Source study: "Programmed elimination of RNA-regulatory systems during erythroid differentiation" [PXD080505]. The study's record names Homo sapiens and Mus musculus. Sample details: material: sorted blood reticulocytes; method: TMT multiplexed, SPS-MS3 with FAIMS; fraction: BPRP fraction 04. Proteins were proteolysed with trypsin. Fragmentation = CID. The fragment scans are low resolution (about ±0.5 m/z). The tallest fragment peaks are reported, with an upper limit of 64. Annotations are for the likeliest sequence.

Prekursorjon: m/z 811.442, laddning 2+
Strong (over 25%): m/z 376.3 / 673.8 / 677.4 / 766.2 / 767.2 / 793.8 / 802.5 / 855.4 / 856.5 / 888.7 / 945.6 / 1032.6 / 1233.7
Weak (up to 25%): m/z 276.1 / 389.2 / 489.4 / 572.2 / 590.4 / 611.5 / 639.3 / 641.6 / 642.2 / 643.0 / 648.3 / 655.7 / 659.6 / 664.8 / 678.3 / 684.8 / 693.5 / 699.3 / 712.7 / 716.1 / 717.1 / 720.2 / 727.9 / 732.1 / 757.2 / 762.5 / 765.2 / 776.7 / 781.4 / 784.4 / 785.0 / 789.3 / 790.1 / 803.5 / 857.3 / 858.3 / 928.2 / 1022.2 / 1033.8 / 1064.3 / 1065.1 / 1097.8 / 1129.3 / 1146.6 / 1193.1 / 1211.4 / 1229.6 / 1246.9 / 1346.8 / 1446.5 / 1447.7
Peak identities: b2 276.1; y1 376.3; b3 389.2; y2 489.4; b5-H2O 572.2; y3 590.4; y11 2+ 673.8; y4 or b6 677.4; p-H2O 2+ 802.5; y6 888.7; y7 945.6; y8 1032.6; y9 1146.6; b12-NH3 1229.6; y10 1233.7; y11 1346.8
Match: FQLSNSGPNSTIK[TMT6plex]
Match confidence: 0.50
Lower-ranked matches: FQLSNSGPNSTLK[TMT6plex], probability 0.50
The I/L forms fit the peaks equally well.
Measured neutral mass: 1620.869 Da